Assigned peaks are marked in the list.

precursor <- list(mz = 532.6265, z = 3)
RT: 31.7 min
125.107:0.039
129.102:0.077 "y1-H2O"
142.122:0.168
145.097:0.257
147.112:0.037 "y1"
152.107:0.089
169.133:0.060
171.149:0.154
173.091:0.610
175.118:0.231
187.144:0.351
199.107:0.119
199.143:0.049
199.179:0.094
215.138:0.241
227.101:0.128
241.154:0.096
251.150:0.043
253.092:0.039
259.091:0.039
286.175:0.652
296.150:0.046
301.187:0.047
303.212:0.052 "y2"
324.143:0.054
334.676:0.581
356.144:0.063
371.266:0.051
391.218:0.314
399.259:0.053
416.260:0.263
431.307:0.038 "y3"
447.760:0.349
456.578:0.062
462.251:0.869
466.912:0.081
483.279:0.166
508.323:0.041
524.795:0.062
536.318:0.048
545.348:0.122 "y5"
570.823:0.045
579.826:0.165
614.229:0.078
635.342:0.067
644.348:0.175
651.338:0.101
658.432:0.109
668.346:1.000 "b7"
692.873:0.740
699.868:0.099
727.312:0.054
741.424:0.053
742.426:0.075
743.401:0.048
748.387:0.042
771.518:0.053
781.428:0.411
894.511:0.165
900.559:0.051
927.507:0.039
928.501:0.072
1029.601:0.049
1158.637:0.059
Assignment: AAPAQQTTQPGGGKRK
Confidence: about even, 55%
Precursor neutral mass: 1594.858 Da

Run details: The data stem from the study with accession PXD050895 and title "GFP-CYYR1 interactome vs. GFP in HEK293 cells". Sampled organism(s): Homo sapiens. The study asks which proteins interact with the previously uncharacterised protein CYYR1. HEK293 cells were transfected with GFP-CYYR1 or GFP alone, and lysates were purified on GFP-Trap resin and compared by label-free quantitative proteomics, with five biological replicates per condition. Recorded for this sample: strain: HEK293; material: cell lysate; extract: GFP-Trap affinity pull-down. Proteins were proteolysed with trypsin. Fragmentation by HCD; spectra measured on Q Exactive HF-X.